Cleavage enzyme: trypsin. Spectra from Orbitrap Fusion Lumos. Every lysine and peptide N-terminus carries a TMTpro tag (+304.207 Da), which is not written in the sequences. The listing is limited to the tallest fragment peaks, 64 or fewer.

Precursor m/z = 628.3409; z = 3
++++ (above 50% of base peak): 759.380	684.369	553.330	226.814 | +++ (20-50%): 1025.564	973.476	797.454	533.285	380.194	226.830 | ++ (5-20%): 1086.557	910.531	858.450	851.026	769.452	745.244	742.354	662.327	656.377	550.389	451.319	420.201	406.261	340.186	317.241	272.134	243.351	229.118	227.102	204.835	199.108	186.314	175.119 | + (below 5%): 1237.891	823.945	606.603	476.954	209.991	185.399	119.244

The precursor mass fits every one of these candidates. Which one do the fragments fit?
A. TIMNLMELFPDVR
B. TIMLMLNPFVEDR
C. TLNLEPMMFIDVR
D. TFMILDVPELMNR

D

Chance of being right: 99%
Marked peaks:
* 175.119 = y1+
* 420.201 = y3+
* 533.285 = y4+
* 662.327 = y5+
* 759.380 = y6+
* 380.194 = y6++
* 858.450 = y7+
* 973.476 = y8+
* 1086.557 = y9+
* 406.261 = b1+
* 553.330 = b2+
* 684.369 = b3+
* 797.454 = b4+
* 910.531 = b5+
* 1025.564 = b6+
* 272.134 = y2-NH3+
* 742.354 = y6-NH3+
* 656.377 = a3+
* 199.108 = PE-CO internal
* 227.102 = PE internal
* 229.118 = LD internal
* 340.186 = PEL internal